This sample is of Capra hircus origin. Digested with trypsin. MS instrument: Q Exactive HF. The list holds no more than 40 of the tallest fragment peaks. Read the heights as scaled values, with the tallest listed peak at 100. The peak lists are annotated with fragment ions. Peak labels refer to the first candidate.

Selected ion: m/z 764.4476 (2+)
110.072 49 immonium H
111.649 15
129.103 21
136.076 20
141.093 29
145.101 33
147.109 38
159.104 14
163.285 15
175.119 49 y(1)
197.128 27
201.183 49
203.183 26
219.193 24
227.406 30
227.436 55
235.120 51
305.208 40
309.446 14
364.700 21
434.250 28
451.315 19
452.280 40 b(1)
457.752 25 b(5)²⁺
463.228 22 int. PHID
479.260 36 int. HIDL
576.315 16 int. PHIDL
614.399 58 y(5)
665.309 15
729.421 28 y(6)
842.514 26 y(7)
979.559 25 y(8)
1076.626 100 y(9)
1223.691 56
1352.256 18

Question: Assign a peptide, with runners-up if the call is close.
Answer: [iTRAQ8plex]-FPHIDLVVQR
How sure: 0.99
Lower-ranked matches: none close

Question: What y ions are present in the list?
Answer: y1, y5, y6, y7, y8 and y9.

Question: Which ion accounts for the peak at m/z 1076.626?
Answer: The annotation at m/z 1076.626 is y(9), which stands for the last 9 residues (PHIDLVVQR), charge 1+.